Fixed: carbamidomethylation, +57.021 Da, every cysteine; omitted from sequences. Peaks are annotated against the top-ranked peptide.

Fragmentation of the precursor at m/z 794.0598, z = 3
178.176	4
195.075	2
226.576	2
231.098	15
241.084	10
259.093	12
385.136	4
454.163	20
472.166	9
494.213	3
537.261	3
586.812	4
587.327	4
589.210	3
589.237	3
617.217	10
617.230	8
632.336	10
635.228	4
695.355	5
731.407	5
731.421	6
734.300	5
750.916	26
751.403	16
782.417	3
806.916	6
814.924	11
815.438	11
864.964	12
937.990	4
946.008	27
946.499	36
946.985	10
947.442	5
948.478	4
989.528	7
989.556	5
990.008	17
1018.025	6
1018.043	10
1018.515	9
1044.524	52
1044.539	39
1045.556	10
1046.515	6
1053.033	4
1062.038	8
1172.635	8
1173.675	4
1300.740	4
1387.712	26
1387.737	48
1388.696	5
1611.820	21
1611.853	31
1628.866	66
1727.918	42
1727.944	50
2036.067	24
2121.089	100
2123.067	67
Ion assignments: y5 = 632.336, y6 +V = 731.407, y9 +PTD = 1044.539, y10 +K = 1172.635, y10^2 = 586.812, y12 +SQ = 1387.712, y13^2 +I = 750.916, y14 +Q = 1628.866, y14^2 = 814.924, y15 +V = 1727.918, y16^2 +Y = 946.008, y17^2 +S = 989.528, y18^2 +G = 1018.025, b2 +EE = 259.093, y14-NH3 = 1611.820, y19-NH3^2 = 1053.033, b2-H2O = 241.084, b4-H2O = 385.136, b5-H2O = 472.166, b6-H2O = 635.228, b7-H2O = 734.300, a2 = 231.098
Possible sequences:
#1 EESGSYVQISQKPTDVSLQER (confidence 0.99)
Monoisotopic mass: 2379.1554 Da; Matched intensity: 36%; Backbone bonds with an ion: 12 of 20; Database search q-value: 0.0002; Observed mass: 2379.158 Da

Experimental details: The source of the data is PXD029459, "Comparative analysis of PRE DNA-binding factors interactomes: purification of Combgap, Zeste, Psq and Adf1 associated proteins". Source organism: Drosophila melanogaster. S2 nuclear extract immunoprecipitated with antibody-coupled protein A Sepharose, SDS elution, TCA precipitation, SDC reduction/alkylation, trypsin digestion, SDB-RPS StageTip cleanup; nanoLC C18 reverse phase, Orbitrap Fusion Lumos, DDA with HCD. Recorded for this sample: strain: S2 cells; material: nuclear extract; extract: immunoprecipitation eluate. Proteolytic enzyme: trypsin. MS/MS acquired on Orbitrap Fusion Lumos.